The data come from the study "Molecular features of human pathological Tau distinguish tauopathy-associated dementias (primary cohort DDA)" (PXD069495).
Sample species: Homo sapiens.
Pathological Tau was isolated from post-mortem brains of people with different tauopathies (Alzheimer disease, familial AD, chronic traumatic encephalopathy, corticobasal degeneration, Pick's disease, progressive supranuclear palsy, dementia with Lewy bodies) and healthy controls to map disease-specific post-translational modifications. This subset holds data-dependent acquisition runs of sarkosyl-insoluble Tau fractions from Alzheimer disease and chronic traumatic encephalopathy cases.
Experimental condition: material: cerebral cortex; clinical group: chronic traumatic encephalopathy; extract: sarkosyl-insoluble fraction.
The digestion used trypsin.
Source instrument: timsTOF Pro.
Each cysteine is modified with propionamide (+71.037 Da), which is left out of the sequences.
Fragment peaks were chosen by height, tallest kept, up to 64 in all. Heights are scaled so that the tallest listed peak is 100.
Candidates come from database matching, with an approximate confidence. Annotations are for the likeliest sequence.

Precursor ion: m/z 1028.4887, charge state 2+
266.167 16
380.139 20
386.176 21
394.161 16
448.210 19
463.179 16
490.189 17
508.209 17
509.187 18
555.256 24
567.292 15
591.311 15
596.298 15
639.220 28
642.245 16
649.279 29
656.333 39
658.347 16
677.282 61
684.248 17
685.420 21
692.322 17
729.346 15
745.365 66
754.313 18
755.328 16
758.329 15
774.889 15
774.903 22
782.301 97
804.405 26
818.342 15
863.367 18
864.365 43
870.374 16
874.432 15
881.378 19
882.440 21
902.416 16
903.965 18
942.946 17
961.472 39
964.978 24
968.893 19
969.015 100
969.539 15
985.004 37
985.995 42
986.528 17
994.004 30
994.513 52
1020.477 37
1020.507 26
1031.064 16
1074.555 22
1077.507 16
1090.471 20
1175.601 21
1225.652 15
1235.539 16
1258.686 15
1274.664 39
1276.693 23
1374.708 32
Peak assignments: 656.33 [y6] | 874.43 [y8 +AF] | 961.47 [y9 +S] | 1074.56 [y10 +L] | 1175.60 [y11 +T] | 1274.66 [y12 +V] | 882.44 [y16^2] | 394.16 [b3 +EYT] | 509.19 [b4 +D] | 782.30 [b6 +CV] | 881.38 [b7 +V] | 567.29 [y5-H2O] | 863.37 [b7-H2O]
ID: EYTDCVVTLSAFATEAHK, 99%
Modifications: only the fixed ones | Precursor mass error: +0.5 ppm | Intensity explained: 23% | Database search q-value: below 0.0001 | Protein: Nesprin-1 (SYNE1, Q8NF91) | Species: Homo sapiens | Residues whose order the peaks leave open: E1-Y2, C5-V6, A11-F12, A13-K18